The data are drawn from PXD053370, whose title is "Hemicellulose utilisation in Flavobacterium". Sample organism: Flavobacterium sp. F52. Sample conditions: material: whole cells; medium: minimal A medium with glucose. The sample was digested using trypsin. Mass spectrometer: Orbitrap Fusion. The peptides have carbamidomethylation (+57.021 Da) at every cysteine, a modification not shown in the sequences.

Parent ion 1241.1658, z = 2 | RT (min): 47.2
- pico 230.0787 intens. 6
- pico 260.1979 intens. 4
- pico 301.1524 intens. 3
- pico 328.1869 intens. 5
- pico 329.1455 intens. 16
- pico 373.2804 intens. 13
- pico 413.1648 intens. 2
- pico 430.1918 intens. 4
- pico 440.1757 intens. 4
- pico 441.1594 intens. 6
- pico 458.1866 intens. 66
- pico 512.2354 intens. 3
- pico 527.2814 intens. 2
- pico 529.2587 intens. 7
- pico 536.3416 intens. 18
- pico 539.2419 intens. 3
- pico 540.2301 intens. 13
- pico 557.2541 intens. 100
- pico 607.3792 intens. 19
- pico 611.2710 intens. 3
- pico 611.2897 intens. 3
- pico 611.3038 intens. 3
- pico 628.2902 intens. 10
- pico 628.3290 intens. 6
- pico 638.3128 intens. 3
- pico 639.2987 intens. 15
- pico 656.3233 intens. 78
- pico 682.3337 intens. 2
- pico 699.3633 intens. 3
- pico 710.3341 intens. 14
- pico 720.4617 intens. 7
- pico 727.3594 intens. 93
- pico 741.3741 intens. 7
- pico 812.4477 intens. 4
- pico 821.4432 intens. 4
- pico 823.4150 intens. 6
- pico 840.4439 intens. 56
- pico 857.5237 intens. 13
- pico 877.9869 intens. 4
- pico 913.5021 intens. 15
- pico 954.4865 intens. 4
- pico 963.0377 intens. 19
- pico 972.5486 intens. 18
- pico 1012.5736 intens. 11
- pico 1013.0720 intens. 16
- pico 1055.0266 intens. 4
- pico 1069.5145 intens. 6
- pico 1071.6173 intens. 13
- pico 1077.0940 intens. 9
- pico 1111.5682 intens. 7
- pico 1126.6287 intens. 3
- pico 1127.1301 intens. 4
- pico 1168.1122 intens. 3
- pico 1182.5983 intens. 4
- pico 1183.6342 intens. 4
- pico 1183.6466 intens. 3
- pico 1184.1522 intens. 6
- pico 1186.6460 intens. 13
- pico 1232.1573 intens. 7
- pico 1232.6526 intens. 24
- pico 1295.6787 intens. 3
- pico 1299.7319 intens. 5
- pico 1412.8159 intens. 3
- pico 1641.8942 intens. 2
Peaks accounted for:
230.0787  b2
260.1979  y2
301.1524  a3
328.1869  internal-VEV
329.1455  b3
373.2804  y3
430.1918  a4
440.1757  b4-H2O
441.1594  b4-NH3
458.1866  b4
529.2587  a5
536.3416  y4
539.2419  b5-H2O
540.2301  b5-NH3
557.2541  b5
607.3792  y5
628.3290  a6
638.3128  b6-H2O
639.2987  b6-NH3
656.3233  b6
699.3633  a7
710.3341  b7-NH3
720.4617  y6
727.3594  b7
812.4477  a8
821.4432  y14++
823.4150  b8-NH3
840.4439  b8
857.5237  y7
877.9869  y15++
913.5021  y16++
954.4865  b9
963.0377  y17++
972.5486  y8
1012.5736  y18++
1013.0720  y18++ 13C
1055.0266  b19++
1069.5145  b10
1071.6173  y9
1077.0940  y19++
1111.5682  b20++
1126.6287  y20++
1127.1301  y20++ 13C
1168.1122  b21++
1182.5983  b11
1183.6466  y21++
1184.1522  y21++ 13C
1186.6460  y10
1232.1573  parent-H2O++
1232.6526  parent-NH3++
1295.6787  b12
1299.7319  y11
1412.8159  y12
1641.8942  y14
Candidate sequences:
1. DNVEVVAINDLLDVDHLAYLLK | 0.99
Modified residues: none; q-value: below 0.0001; Order not fixed by the main ion series: none